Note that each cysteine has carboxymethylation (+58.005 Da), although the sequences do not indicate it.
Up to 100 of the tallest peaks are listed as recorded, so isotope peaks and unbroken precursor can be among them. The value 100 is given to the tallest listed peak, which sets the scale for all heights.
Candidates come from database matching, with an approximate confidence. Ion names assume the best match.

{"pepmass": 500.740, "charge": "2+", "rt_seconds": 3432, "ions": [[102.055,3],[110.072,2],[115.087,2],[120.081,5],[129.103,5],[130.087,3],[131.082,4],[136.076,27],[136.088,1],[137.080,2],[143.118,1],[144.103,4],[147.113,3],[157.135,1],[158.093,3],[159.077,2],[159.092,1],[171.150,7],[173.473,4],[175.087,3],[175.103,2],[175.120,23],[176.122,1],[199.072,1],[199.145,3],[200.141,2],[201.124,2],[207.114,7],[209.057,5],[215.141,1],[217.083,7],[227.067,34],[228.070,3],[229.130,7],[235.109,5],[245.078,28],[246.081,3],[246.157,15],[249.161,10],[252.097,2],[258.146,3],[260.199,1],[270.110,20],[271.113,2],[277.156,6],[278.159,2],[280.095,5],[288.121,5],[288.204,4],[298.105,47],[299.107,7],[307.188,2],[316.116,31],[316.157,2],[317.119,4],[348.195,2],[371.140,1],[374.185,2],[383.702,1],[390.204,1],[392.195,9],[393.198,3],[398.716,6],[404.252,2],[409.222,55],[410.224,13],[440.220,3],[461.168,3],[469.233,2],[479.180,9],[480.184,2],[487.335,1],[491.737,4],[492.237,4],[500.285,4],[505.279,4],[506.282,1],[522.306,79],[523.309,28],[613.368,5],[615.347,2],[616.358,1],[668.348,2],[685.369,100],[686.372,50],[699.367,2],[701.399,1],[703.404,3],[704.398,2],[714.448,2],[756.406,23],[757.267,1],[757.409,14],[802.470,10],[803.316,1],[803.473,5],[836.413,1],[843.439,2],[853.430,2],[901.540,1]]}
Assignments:
175.120  y1 +R
246.157  y2 +A
409.222  y3 +Y
522.306  y4 +L
685.369  y5 +Y
756.406  y6 +A
843.439  y7 +S
245.078  b2 +[Formyl]-ES
316.116  b3 +A
479.180  b4 +Y
158.093  y1-NH3
229.130  y2-NH3
392.195  y3-NH3
505.279  y4-NH3
668.348  y5-NH3
227.067  b2-H2O
298.105  b3-H2O
461.168  b4-H2O
217.083  a2
288.121  a3
491.737  precursor-H2O(2+)
131.082  internal SA-CO
159.077  internal SA
207.114  internal AY-CO
235.109  internal AY
249.161  internal YL-CO
277.156  internal YL
348.195  internal AYL
440.220  internal YLY
102.055  imm. E
136.076  imm. Y
137.080  imm. Y 13C
176.122  y1 13C
228.070  b2-H2O 13C
246.081  b2 13C
278.159  internal YL 13C
299.107  b3-H2O 13C
317.119  b3 13C
393.198  y3-NH3 13C
410.224  y3 13C
480.184  b4 13C
492.237  precursor-H2O(2+) 13C
506.282  y4-NH3 13C
523.309  y4 13C
686.372  y5 13C
757.409  y6 13C
Sequences that fit:
1) [Formyl]-ESAYLYAR (confidence 85%)
2) ES[Formyl]AYLYAR (confidence 5%)
These differ only in where the modification sits.
Theoretical neutral mass: 999.4662 Da
Intensity explained: 81%
Bonds covered: 7 of 7
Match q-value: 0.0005
Protein: Mimecan (OGN, A0A8D0X3E2)
Organism: Sus scrofa
Precursor neutral mass: 999.465 Da

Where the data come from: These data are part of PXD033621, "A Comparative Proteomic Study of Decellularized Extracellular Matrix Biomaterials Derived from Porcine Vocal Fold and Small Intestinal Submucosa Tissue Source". Sample source (organism): Sus scrofa. Digestion: trypsin. These spectra were measured on Orbitrap Fusion.